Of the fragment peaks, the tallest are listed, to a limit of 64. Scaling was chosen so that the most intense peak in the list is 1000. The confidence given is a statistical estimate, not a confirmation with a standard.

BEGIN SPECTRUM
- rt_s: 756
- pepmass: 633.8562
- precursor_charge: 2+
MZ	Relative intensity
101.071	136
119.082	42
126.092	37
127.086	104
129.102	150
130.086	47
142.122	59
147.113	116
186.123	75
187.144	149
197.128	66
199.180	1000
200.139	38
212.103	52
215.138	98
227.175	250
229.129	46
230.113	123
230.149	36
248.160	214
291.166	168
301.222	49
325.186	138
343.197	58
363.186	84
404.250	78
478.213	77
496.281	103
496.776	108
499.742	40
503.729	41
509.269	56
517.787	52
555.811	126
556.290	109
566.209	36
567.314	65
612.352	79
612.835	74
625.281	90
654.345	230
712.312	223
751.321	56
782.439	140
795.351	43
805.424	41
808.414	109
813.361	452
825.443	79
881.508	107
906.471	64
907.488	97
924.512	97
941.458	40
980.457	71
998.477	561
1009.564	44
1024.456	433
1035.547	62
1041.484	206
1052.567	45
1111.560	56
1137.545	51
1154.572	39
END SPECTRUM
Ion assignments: 101.071 is imm(Q); 129.102 is y1-H2O+; 130.086 is y1-NH3+; 147.113 is y1+; 187.144 is a2+; 197.128 is b2-H2O+; 215.138 is b2+; 291.166 is y3+; 325.186 is b3-H2O+; 343.197 is b3+; 404.250 is y4+; 517.787 is y9-H2O++; 567.314 is y5+; 654.345 is y6+; 808.414 is y7-NH3+; 825.443 is y7+; 907.488 is y8-NH3+; 924.512 is y8+; 1035.547 is y9-NH3+; 1052.567 is y9+
Sequence: ITQVK[Carbamyl]SYIGSK [90%]
PTMs: carbamylation on K5
Calculated mass: 1265.6980 Da
Cleavages seen: 8 of 10
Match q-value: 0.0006
Protein: Large ribosomal subunit protein uL30 (rpmD, P46789)
Species: Streptomyces coelicolor
Precursor neutral mass: 1265.698 Da
Stretches of unproven order: I1-T2, G9-S10

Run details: The sample is from Streptomyces coelicolor. Mycelium from TSB with 50 mM glucose was lysed in urea buffer with deacetylase inhibitors, TCA-precipitated and trypsin-digested. Acetyl- or succinyl-lysine peptides were enriched with antibody beads and run by nanoLC-MS/MS, data-dependent top 20, on a Q Exactive Orbitrap. Conditions of this sample: strain: M145; material: mycelium cells; medium: TSB with 50 mM glucose; time: log phase, 2 days. Proteolysis: trypsin. Peptides were fragmented with HCD and the spectra were recorded on Q Exactive HF-X.